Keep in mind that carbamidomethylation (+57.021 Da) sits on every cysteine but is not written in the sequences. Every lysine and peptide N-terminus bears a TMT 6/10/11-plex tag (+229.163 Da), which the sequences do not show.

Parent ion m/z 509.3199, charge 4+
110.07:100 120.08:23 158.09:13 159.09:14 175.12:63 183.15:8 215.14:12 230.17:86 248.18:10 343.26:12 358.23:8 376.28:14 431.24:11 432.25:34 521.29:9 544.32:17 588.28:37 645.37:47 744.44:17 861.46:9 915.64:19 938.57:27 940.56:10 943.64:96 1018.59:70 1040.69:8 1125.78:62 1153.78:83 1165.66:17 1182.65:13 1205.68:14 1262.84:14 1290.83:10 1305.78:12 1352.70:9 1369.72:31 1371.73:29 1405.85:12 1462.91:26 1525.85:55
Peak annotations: 175.12 y1 +R; 431.24 y4 +GQA; 544.32 y5 +L; 645.37 y6 +T; 744.44 y7 +V; 343.26 b1 +I; 943.64 b5; 1040.69 b6 +P; 1153.78 b7 +L; 1290.83 b8 +H; 158.09 y1-NH3; 432.25 y8-H2O^2; 915.64 a5; 1125.78 a7; 1262.84 a8; 215.14 int(TL); 110.07 Imm-H; 230.17 whole tag
Likeliest peptide: IVGSKPLHVTLGQAR (99%)
Modifications: only the fixed ones
Molecular formula: C86[13C]8H162N24[15N]2O23
Monoisotopic mass: 2033.2515 Da
Precursor mass error: -0.5 ppm
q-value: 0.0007
Order not fixed by the main ion series: V2-K5, G12-A14

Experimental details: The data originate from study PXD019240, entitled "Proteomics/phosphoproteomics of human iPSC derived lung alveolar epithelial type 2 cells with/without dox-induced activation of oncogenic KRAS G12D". The sample material stems from Homo sapiens. Experimental condition: strain: iPSC line with NKX2-1 GFP and SFTPC tdTomato reporters; material: iPSC-derived alveolar epithelial type 2 cells; genotype: doxycycline-inducible KRAS G12D in AAVS1; extract: whole proteome; tmt mix: doxycycline vs vehicle. Proteolysis: trypsin. These spectra were measured on Q Exactive HF-X. Peaks come from MaxQuant's processed lists, in which most multiply charged fragments are given as 1+.